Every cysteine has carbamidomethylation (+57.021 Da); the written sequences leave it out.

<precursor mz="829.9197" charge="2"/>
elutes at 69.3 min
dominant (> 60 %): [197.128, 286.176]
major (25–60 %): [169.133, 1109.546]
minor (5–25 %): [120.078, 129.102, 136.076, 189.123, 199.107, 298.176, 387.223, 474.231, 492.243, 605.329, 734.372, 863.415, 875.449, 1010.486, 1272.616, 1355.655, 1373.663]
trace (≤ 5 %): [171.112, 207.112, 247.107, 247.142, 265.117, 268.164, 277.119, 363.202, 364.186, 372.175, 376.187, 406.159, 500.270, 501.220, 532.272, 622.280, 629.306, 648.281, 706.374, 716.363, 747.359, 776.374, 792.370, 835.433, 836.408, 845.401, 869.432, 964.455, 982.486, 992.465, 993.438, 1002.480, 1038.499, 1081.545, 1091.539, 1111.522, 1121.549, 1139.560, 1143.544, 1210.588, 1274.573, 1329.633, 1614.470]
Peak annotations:
189.123 → y2
286.176 → y3
387.223 → y4
363.202 → b3
492.243 → b4
605.329 → b5
734.372 → b6
863.415 → b7
1010.486 → b8
1109.546 → b9
1272.616 → b10
1373.663 → b11
171.112 → y2-H2O
268.164 → y3-H2O
532.272 → y5-H2O
474.231 → b4-H2O
716.363 → b6-H2O
845.401 → b7-H2O
992.465 → b8-H2O
1091.539 → b9-H2O
1355.655 → b11-H2O
207.112 → a2
706.374 → a6
982.486 → a8
169.133 → int(PV-CO)
197.128 → int(PV)
199.107 → int(TP)
247.107 → int(YT-H2O)
247.142 → int(FV)
265.117 → int(YT)
277.119 → int(EF)
298.176 → int(TPV)
364.186 → int(VYT)
372.175 → int(ELE)
376.187 → int(EFV)
406.159 → int(EEF)
500.270 → int(KELE)
501.220 → int(ELEE)
120.078 → immonium F
136.076 → immonium Y
Assignment: AYKELEEFVYTPVA
Chance of being right: 99%
Alternatives: none found
Modified residues: none
Theoretical neutral mass: 1657.8239 Da
Mass error: +0.5 ppm
Explained intensity: 87%
Bond coverage: 10 of 13
Precursor neutral mass: 1657.825 Da
Stretches of unproven order: A1-K3, V13-A14

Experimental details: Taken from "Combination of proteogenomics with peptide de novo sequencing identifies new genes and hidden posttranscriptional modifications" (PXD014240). Origin (species): Sordaria macrospora. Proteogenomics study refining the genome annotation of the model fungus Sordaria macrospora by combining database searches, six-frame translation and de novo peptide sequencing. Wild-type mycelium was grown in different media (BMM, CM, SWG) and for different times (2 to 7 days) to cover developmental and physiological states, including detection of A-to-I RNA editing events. The proteins underwent trypsin digestion.